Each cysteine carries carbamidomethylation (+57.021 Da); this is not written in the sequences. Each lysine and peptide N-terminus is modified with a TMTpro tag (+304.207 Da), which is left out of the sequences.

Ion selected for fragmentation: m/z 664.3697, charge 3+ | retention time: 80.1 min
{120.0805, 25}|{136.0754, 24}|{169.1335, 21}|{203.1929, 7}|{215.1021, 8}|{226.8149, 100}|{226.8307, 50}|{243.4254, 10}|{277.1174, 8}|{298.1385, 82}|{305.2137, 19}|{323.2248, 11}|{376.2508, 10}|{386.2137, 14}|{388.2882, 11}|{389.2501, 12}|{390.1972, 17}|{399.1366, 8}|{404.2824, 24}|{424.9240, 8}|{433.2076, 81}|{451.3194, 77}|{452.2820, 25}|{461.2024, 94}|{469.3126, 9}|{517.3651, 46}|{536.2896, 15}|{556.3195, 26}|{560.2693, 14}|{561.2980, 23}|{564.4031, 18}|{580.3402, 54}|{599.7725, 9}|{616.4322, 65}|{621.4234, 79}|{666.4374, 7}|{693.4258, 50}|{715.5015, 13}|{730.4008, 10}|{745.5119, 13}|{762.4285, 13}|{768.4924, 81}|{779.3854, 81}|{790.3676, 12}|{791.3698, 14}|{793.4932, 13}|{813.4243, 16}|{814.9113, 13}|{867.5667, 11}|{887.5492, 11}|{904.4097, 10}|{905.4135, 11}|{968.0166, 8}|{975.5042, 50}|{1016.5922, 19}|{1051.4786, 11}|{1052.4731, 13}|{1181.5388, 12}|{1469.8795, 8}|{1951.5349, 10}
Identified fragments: imm(Y) at 136.08; tag ion at 305.21; y6++ at 390.20; b1+ at 404.28; b2+ at 517.37; b3+ at 616.43; b4+ at 715.50; y6+ at 779.39; b6+ at 887.55; y8+ at 975.50; b7+ at 1016.59
Candidate: VLVVDGEPVPYCLAR
Est. probability: 0.99
Modifications: only the fixed ones; Formula: C84[13C]7H148N20[15N]2O25S; Mass error: -0.5 ppm; Explained intensity: 23%; Cleavages seen: 7 of 14; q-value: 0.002; Observed mass: 1990.087 Da

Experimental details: Proteolysis: trypsin. Mass spectrometer: Orbitrap Fusion Lumos.